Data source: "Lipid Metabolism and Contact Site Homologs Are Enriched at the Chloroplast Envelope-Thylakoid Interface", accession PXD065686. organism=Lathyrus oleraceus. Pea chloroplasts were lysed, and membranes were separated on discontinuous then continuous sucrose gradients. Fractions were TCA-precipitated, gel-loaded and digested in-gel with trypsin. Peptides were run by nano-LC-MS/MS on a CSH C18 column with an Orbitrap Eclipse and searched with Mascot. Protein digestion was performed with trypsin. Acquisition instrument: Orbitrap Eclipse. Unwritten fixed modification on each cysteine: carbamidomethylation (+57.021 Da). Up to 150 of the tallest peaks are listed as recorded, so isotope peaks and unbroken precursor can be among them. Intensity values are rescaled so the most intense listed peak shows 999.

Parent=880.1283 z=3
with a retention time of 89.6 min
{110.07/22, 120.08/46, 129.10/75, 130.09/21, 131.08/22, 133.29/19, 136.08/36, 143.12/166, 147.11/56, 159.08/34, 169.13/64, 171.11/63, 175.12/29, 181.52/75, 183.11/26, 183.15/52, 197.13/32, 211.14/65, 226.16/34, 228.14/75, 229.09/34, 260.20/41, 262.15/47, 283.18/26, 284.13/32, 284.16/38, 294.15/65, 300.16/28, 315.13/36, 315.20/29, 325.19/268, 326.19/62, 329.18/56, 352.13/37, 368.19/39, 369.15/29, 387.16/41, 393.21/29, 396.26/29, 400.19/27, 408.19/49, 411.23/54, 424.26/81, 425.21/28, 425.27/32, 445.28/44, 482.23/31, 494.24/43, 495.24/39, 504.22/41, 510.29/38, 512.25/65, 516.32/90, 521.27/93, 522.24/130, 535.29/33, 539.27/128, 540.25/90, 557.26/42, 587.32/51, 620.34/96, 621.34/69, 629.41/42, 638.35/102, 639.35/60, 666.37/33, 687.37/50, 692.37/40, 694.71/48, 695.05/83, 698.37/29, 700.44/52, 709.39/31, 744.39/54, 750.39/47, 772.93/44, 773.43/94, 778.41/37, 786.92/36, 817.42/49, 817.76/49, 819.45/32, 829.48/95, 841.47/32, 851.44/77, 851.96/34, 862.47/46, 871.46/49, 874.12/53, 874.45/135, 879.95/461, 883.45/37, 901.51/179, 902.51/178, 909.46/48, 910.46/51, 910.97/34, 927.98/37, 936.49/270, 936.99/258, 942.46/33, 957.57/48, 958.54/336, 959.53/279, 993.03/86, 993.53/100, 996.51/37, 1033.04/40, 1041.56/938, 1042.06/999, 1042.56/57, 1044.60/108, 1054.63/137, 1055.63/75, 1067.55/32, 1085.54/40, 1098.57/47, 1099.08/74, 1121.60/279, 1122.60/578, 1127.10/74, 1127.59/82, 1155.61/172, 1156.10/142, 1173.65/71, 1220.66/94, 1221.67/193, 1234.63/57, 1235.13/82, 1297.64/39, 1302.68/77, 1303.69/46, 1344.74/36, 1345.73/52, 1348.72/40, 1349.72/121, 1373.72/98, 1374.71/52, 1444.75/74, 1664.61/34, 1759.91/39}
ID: GLGTGGNPLLGEQAAEESKEAIANALK, probability 0.99
Elemental formula: C112H188N32O41; Calculated monoisotopic mass: 2637.3610 Da; Backbone bonds with an ion: 23 of 26; Order not fixed by the main ion series: G1-L2, L10-G11, N24-A25
Fragment annotation:
147.11 → y(1)
260.20 → y(2)
445.28 → y(4)
516.32 → y(5)
629.41 → y(6)
315.20 → y(6)^2+
700.44 → y(7)
829.48 → y(8)
957.57 → y(9)
1044.60 → y(10)
1173.65 → y(11)
587.32 → y(11)^2+
1302.68 → y(12)
1373.72 → y(13)
687.37 → y(13)^2+
1444.75 → y(14)
786.92 → y(15)^2+
851.44 → y(16)^2+
936.49 → y(18)^2+
993.03 → y(19)^2+
1041.56 → y(20)^2+
1098.57 → y(21)^2+
1127.10 → y(22)^2+
1155.61 → y(23)^2+
1234.63 → y(25)^2+
171.11 → b(2)
228.14 → b(3)
329.18 → b(4)
557.26 → b(7)
129.10 → y(1)-H2O
130.09 → y(1)-NH3
778.41 → y(15)-NH3^2+
927.98 → y(18)-NH3^2+
1033.04 → y(20)-NH3^2+
368.19 → b(5)-H2O
425.21 → b(6)-H2O
539.27 → b(7)-H2O
540.25 → b(7)-NH3
750.39 → b(9)-NH3
862.47 → b(10)-H2O
143.12 → a(2)
874.12 → prec-H2O^3+
874.45 → prec-NH3^3+
131.08 → int GT-CO
159.08 → int GT
183.15 → int PL-CO
211.14 → int PL
229.09 → int GGN
300.16 → int LGE
315.13 → int GEQ
325.19 → int NPL
510.29 → int PLLGE
638.35 → int PLLGEQ
326.19 → int NPL 13C
639.35 → int PLLGEQ 13C
936.99 → y(18)^2+ 13C
993.53 → y(19)^2+ 13C
1042.06 → y(20)^2+ 13C
1042.56 → y(20)^2+ 13C2
1099.08 → y(21)^2+ 13C
1127.59 → y(22)^2+ 13C
1156.10 → y(23)^2+ 13C
1235.13 → y(25)^2+ 13C